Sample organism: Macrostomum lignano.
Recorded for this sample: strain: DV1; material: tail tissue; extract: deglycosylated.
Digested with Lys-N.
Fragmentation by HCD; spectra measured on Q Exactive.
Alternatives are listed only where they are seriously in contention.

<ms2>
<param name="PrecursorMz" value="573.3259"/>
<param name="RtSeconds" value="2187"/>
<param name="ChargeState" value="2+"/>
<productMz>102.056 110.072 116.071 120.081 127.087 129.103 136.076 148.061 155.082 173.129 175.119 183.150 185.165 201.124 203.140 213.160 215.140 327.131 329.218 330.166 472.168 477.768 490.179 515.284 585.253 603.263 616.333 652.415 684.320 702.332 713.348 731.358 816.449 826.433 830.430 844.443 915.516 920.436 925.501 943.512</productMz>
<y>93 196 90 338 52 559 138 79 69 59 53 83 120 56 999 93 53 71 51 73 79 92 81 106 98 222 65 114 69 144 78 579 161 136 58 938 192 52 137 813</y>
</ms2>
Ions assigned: 203.140 (y2); 329.218 (b3); 515.284 (b5); 616.333 (b6); 731.358 (b7); 844.443 (b8); 943.512 (b9); 713.348 (b7-H2O); 826.433 (b8-H2O); 925.501 (b9-H2O); 816.449 (a8); 915.516 (a9); 173.129 (LS-CO internal); 185.165 (LV-CO internal); 201.124 (LS internal); 213.160 (LV internal); 330.166 (TDL internal); 102.056 (imm. E)
Peptide matches:
1) KLSGETDLVIA (99%)
Molecular formula: C50H88N12O18
Bond coverage: 6 of 10
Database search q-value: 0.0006
Neutral mass: 1144.637 Da
Order not shown by the fragments: K1-S3, G4-E5, I10-A11